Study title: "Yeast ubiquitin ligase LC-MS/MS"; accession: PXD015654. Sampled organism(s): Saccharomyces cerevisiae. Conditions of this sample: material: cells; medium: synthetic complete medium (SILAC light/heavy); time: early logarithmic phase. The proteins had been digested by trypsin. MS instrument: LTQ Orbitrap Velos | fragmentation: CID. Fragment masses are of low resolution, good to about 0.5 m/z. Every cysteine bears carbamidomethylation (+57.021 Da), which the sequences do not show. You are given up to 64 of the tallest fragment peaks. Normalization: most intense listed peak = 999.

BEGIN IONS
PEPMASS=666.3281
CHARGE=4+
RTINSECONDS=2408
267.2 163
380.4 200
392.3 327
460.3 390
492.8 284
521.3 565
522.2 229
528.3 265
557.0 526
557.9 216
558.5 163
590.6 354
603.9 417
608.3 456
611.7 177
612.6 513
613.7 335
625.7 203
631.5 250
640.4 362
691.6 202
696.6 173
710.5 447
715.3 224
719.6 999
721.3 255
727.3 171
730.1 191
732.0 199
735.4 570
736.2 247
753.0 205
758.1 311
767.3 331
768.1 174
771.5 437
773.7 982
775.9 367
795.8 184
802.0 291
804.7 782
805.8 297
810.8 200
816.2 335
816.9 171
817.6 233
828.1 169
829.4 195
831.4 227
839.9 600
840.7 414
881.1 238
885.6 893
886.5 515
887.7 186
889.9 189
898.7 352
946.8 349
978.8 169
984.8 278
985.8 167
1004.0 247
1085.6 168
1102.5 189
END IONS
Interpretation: TDKDGRPVYFEELGAVNLHEMNK
P(correct): 99%
Other possibilities: none
Matched intensity: 49%
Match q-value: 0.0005
Protein match: SEC14 cytosolic factor (SEC14, P24280)
Organism: Saccharomyces cerevisiae
Observed mass: 2661.283 Da
Residues the ladder does not order: T1-K3, G5-Y9, L18-H19, M21-K23
Ion assignments: 392.3 -> y3+, 460.3 -> b4+, 492.8 -> y8++, 521.3 -> y4+, 522.2 -> y4+ isotope, 528.3 -> y9++, 557.0 -> y10++, 590.6 -> b10++, 719.6 -> b12++, 735.4 -> y19+++, 758.1 -> b20+++, 771.5 -> y6+, 773.7 -> y20+++, 775.9 -> b13++, 804.7 -> b14++, 816.2 -> y14++, 839.9 -> b15++ or b22+++, 885.6 -> y7+, 886.5 -> y7+ isotope, 946.8 -> b17++ or y16++, 1102.5 -> y19++